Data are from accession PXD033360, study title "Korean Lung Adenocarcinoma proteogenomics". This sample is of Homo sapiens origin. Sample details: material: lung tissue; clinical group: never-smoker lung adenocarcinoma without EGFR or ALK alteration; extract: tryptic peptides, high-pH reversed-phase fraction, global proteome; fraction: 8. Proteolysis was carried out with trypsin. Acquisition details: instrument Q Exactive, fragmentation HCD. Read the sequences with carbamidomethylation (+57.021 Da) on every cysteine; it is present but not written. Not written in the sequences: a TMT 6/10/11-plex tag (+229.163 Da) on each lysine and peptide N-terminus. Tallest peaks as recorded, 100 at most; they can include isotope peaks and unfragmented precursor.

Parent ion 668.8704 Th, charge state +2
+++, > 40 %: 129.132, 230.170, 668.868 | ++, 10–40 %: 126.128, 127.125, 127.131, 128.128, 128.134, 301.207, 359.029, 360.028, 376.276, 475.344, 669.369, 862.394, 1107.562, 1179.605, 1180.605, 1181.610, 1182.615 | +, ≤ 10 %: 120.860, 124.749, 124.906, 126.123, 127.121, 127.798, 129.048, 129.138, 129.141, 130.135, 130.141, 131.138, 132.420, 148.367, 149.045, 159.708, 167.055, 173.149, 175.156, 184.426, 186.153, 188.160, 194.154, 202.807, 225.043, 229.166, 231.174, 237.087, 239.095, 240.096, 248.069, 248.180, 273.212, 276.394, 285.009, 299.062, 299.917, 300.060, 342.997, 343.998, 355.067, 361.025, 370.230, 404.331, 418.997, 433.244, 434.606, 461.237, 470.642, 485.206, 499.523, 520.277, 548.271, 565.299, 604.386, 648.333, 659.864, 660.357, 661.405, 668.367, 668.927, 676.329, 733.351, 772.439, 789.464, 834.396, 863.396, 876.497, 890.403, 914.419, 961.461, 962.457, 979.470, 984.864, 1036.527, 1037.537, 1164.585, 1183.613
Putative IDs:
1) ACSQGEVK	99%
Mods: only the fixed ones; Chemical formula: C50[13C]8H99N13[15N]2O18S; Calculated monoisotopic mass: 1335.7222 Da; Intensity explained: 73%; Bond coverage: 7 of 7; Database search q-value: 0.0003; From protein: Protein Wnt-2 (WNT2, P09544); Residues whose order the peaks leave open: none
Fragment assignments: 126.123 (reporter ion); 126.128 (reporter ion); 127.121 (reporter ion); 127.125 (reporter ion); 127.131 (reporter ion); 128.128 (reporter ion); 128.134 (reporter ion); 129.132 (reporter ion); 129.138 (reporter ion); 129.141 (reporter ion); 130.135 (reporter ion); 130.141 (reporter ion); 131.138 (reporter ion); 230.170 (whole tag); 231.174 (whole tag isotope); 248.069 (CS internal); 273.212 (a1); 301.207 (b1); 376.276 (y1); 433.244 (a2); 461.237 (b2); 475.344 (y2); 520.277 (a3); 548.271 (b3); 604.386 (y3); 648.333 (a4); 659.864 (p-H2O++); 660.357 (p-NH3++); 661.405 (y4); 668.868 (p++); 669.369 (p++ isotope); 676.329 (b4); 733.351 (b5); 772.439 (y5-NH3); 789.464 (y5); 834.396 (a6); 862.394 (b6); 863.396 (b6 isotope); 876.497 (y6); 961.461 (b7); 962.457 (b7 isotope); 1036.527 (y7); 1037.537 (y7 isotope)